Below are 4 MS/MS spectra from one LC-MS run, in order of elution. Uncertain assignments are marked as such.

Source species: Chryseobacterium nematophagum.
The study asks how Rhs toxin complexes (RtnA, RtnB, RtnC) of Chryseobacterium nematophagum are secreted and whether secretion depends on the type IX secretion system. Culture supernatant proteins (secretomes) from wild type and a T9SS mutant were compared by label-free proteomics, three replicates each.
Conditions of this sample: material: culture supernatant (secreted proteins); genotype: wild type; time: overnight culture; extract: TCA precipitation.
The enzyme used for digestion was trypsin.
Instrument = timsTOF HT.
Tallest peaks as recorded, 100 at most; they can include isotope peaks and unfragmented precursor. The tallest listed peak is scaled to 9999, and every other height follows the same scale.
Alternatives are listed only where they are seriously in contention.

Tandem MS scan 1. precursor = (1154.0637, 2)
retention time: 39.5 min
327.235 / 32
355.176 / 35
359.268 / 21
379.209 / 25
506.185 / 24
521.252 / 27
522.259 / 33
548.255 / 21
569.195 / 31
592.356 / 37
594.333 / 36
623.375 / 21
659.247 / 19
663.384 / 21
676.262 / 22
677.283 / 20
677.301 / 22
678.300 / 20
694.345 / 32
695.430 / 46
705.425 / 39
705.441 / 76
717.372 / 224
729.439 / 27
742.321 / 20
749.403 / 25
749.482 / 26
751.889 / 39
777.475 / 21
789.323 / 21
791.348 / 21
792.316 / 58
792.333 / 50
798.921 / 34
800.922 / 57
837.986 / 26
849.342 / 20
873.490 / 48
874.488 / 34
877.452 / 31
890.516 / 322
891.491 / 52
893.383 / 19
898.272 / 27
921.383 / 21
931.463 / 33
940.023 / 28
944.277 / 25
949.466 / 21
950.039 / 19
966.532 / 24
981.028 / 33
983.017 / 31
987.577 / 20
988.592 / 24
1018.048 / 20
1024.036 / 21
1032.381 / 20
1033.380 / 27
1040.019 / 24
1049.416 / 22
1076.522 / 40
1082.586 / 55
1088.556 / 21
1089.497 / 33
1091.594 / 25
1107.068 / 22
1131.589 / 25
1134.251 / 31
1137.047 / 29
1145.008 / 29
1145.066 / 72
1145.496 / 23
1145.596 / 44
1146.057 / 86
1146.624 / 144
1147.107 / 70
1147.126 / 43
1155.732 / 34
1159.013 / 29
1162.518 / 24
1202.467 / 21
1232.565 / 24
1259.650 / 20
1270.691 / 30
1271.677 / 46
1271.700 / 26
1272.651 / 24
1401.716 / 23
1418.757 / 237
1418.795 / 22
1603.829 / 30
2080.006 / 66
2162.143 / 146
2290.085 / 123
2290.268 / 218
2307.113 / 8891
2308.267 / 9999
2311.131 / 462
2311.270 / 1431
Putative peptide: MPFATEDQEIGSGVKPVMQSR (60%) / anything else (40%)
Observed mass: 2306.113 Da
Ions assigned: 521.252: y4 | 548.255: b5 | 677.301: b6 | 678.300: b6 13C | 717.372: y6 | 749.403: y14-H2O++ | 792.316: b7 | 1032.381: b9-NH3 | 1040.019: y19++ | 1049.416: b9 | 1088.556: y20++ | 1145.066: precursor-H2O++ | 1145.496: b10-NH3 | 1145.596: y11 | 1162.518: b10 | 2307.113: precursor
Another precursor seems to contribute: VKVQHIANPPADGSSIAYTLVK [z=2] - 359.268: y3 | 592.356: b5 | 623.375: y5 | 705.441: b6 | 890.516: b8 | 987.577: b9 | 1270.691: b12 | 1418.757: y14 | 1603.829: y16

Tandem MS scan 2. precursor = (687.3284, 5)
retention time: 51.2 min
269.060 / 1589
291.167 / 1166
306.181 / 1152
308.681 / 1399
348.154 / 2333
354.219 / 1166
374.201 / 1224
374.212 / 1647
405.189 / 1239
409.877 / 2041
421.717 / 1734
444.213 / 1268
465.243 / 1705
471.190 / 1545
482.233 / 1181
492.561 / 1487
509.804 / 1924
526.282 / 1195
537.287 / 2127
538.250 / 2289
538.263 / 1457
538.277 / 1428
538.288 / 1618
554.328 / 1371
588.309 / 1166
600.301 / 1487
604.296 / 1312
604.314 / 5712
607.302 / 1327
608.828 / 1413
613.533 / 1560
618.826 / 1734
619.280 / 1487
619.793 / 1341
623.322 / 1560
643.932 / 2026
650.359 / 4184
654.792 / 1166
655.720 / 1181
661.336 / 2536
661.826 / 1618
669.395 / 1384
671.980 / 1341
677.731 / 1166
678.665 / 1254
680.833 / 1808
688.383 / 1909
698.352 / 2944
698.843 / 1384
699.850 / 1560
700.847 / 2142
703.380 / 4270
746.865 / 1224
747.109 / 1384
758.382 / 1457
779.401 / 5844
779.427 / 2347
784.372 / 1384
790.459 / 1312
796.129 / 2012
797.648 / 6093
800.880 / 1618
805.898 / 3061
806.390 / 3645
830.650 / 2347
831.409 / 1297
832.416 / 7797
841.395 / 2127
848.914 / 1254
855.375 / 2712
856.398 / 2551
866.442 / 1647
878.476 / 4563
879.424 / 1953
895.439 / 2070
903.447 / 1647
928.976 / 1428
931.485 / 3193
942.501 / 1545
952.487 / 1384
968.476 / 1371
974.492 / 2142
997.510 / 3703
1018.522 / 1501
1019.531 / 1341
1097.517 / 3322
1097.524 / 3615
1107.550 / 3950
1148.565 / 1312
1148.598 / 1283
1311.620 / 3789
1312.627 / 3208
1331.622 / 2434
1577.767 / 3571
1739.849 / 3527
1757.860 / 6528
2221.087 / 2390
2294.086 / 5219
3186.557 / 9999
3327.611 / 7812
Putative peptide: NMGFEGVHLDIEPHVFPDYKDNVELYAQR (90%)
Modifications: none
Formula: C155H226N40O47S
Precursor error: -5.5 ppm
Bond coverage: 11 of 28
Observed mass: 3431.606 Da
Order not shown by the fragments: N1-P13, P17-D18, Y19-K20, D21-N22, A27-R29
Ions assigned: 374.212: y3 | 537.287: y4 | 650.359: y5 | 699.850: y11++ | 779.401: y6 | 805.898: y13++ | 878.476: y7 | 879.424: y14++ | 928.976: y15++ | 974.492: y8-H2O | 997.510: y16++ | 1107.550: y9 | 1739.849: y14-H2O | 1757.860: y14
Another precursor seems to contribute: NIESVEVIDGSGR [z=2] - 444.213: b4 | 703.380: y7 | 832.416: y8 | 931.485: y9 | 1018.522: y10

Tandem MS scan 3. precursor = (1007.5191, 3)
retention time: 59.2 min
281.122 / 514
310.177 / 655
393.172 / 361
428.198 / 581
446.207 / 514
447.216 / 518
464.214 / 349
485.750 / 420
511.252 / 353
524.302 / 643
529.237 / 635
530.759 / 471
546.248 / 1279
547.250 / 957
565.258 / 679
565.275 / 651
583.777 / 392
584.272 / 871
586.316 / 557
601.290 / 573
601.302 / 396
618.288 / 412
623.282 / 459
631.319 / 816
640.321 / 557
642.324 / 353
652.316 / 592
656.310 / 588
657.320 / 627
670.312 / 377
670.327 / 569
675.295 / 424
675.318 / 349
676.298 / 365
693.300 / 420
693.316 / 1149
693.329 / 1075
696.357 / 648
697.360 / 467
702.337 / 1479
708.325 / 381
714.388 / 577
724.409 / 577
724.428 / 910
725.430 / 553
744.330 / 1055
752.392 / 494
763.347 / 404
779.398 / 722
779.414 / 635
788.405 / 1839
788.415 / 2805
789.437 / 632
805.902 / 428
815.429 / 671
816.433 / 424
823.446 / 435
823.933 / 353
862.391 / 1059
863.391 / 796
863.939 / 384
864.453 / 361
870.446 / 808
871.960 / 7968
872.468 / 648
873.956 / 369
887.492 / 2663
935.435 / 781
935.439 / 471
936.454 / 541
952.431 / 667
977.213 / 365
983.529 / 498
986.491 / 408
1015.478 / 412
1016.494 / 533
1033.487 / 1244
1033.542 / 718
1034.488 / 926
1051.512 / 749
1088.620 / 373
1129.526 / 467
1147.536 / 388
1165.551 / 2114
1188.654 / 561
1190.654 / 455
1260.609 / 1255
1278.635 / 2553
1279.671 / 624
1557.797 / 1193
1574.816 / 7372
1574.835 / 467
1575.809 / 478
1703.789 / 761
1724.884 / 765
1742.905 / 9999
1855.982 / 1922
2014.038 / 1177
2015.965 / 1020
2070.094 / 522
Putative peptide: GSFTATGASTAVNIPAPTGMTSLYSITIYK (90%)
Modifications: none
Formula: C135H214N32O44S
Precursor error: +4.7 ppm
Bond coverage: 15 of 29
Observed mass: 3019.535 Da
Order not shown by the fragments: G1-T4, G7-A8, S9-A11, P17-M20, T21-L23, S25-I26, T27-I28, Y29-K30
Ions assigned: 310.177: y2 | 393.172: b4 | 446.207: b5-H2O | 464.214: b5 | 524.302: y4 | 565.258: b6 | 586.316: y10-NH3++ | 675.318: b8-H2O | 693.316: b8 | 724.428: y6 | 725.430: y6 13C | 779.398: y14-NH3++ | 823.446: y15++ | 870.446: y7-NH3 | 871.960: y16++ | 872.468: y16++ 13C | 887.492: y7 | 952.431: b11 | 983.529: y8-NH3 | 1033.487: b12-H2O | 1034.488: b12-H2O 13C | 1051.512: b12 | 1147.536: b13-H2O | 1165.551: b13 | 1188.654: y10 | 1260.609: b14-H2O | 1278.635: b14 | 1557.797: y14-NH3 | 1574.816: y14 | 1575.809: y14 13C | 1724.884: y16-H2O | 1742.905: y16 | 1855.982: y17

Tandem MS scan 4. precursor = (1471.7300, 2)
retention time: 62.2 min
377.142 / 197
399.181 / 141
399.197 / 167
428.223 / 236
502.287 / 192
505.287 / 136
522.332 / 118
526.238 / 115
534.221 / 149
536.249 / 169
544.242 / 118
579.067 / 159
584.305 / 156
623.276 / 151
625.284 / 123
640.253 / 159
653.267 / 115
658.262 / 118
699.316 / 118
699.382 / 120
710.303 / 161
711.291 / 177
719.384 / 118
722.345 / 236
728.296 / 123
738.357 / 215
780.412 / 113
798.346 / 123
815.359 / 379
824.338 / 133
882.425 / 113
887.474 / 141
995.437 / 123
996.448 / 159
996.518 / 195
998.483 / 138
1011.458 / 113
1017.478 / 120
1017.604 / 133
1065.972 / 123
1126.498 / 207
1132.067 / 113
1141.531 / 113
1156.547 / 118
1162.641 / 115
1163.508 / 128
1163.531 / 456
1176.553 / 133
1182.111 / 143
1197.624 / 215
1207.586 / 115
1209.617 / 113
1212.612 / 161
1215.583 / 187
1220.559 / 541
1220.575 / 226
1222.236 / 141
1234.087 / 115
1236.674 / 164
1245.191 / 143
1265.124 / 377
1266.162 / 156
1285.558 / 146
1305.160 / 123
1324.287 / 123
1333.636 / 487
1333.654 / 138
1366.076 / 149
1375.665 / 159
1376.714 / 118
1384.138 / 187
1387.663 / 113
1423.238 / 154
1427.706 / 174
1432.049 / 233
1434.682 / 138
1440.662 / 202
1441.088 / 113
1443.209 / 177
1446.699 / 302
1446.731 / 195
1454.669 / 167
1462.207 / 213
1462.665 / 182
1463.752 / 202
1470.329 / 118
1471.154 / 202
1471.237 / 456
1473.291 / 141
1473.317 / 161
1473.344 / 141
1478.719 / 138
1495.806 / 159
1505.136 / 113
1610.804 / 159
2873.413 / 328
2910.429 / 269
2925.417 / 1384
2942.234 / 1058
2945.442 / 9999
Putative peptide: QGVEEGGASPVDSVLAIIGPAGTDVSNMGSK (90%)
Modifications: none
Formula: C123H204N34O47S
Precursor error: +3.9 ppm
Bond coverage: 12 of 30
Observed mass: 2941.445 Da
Order not shown by the fragments: Q1-E4, E5-S9, P10-V11, S13-A16, P20-A21, G22-D24, N27-K31
Ions assigned: 536.249: y5 | 623.276: y6 | 640.253: b7-NH3 | 710.303: b8-H2O | 711.291: b8-NH3 | 722.345: y7 | 815.359: b9 | 995.437: y10 | 1011.458: b11 | 1126.498: b12 | 1163.531: y12 | 1220.559: y13 | 1265.124: y27++ | 1333.636: y14 | 1446.731: y15 | 1478.719: b16-H2O